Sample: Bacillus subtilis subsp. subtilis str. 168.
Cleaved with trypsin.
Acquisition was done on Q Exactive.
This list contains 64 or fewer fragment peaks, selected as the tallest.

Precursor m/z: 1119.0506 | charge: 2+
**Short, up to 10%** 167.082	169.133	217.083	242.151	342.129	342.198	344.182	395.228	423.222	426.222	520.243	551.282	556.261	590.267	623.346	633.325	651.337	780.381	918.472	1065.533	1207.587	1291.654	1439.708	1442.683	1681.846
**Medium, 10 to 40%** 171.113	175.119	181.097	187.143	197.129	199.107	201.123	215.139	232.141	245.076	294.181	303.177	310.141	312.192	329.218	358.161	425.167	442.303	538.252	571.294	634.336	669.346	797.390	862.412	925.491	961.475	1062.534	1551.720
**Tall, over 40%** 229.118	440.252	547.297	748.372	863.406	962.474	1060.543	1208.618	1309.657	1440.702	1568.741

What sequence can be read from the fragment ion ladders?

The precursor, m/z 1119.0506 with charge state 2+, has neutral mass 2236.087 Da.

Series: y; read from: C-terminus; start: water plus a proton (19.018):
y1 175.119: +156.101 = R
y2 232.141: +57.022 = G
y3 303.177: +71.036 = A
y5 547.297: +244.120 = a gap that may be F + P, or L/I + M (this step gives no order)
y6 634.336: +87.039 = S
y7 748.372: +114.036 = N
y8 863.406: +115.034 = perhaps D
y9 962.474: +99.068 = V
y11 1208.618: +246.144 = a gap that may be F + V (this step gives no order)
y12 1309.657: +101.039 = T
y13 1440.702: +131.045 = M
y14 1568.741: +128.039 = Q
Intact peptide (MH+) less the final y ion: 668.35 = a gap that this step does not resolve

From a start of one proton (1.007), the b ions read from the N-terminal end:
b2 229.118: +228.111 = a gap that may be D + L/I, or E + V, or M + P (this step gives no order)
b3 358.161: +129.043 = E
b5 556.261: +198.100 = a gap that may be P + T (this step gives no order)
b6 669.346: +113.085 = L/I
b7 797.390: +128.044 = Q

Sequence with mass gaps: [gap 228.111]E[gap 198.100]LQMT[gap 246.144]V[gap 115.034]NS[gap 244.120]AGR. L = Leu or Ile.

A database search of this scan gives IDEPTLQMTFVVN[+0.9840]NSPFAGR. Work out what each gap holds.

228.111 = ID (calculated 228.111)
198.100 = PT (calculated 198.100)
246.144 = FV (calculated 246.137)
115.034 = N[+0.9840] (calculated 115.027)
244.120 = PF (calculated 244.121)
Its calculated mass is 2236.083 Da, and the precursor gives 2236.087.

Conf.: 0.95
Matched peaks:
171.113 int(PT-CO)
175.119 y1
181.097 int(PT-H2O)
187.143 int(TL-CO)
197.129 int(TL-H2O)
199.107 int(PT)
201.123 a2
215.139 int(TL)
217.083 int(DE-CO)
229.118 b2
232.141 y2
242.151 int(LQ)
245.076 int(DE)
294.181 int(PTL-H2O)
303.177 y3
312.192 int(PTL)
342.129 int(DEP)
358.161 b3
440.252 int(PTLQ)
538.252 b5-H2O
547.297 y5
556.261 b5
571.294 int(PTLQM)
634.336 y6
651.337 b6-H2O
669.346 b6
748.372 y7
780.381 b7-NH3
797.390 b7
863.406 y8
962.474 y9
1208.618 y11
1291.654 y12-H2O
1309.657 y12
1440.702 y13
1551.720 y14-NH3
1568.741 y14
1681.846 y15